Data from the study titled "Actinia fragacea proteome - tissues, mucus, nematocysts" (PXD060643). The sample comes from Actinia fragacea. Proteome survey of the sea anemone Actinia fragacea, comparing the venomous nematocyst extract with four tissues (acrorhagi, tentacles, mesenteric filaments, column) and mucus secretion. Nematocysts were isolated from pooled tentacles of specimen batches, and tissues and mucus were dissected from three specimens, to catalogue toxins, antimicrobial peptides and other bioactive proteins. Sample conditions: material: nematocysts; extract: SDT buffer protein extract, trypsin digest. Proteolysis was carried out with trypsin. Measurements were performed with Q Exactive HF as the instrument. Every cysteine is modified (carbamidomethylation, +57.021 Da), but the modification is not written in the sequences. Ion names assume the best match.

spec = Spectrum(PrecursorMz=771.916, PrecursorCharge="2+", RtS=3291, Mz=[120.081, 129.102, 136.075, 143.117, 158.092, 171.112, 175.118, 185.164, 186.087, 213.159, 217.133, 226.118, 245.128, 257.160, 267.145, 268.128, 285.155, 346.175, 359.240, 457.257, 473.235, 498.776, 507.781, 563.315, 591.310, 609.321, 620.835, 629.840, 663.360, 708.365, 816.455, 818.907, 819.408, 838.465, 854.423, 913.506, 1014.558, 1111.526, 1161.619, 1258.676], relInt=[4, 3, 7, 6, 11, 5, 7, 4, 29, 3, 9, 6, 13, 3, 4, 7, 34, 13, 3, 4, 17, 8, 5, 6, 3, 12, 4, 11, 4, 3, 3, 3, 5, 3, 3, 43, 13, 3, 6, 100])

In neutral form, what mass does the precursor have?
Using (m/z − 1.00728) × 2, the mass is 1541.817 Da.

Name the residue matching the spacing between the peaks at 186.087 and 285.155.
Measured gap 99.068 versus residue mass 99.068: a match to valine (V).

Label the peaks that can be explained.
175.118 [y1 +R], 359.240 [y3 +AI], 816.455 [y7], 913.506 [y8 +P], 457.257 [y8^2], 1014.558 [y9 +T], 507.781 [y9^2], 1161.619 [y10 +F], 1258.676 [y11 +P], 629.840 [y11^2], 186.087 [b2 +NA], 285.155 [b3 +V], 498.776 [y9-H2O^2], 620.835 [y11-H2O^2], 267.145 [b3-H2O], 268.128 [b3-NH3], 158.092 [a2], 257.160 [a3], 143.117 [int. AV-CO], 171.112 [int. AV], 217.133 [int. PF-CO], 245.128 [int. PF], 346.175 [int. PFT], 120.081 [imm F]

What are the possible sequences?
#1 NAVPFTPTQVEAIR | confident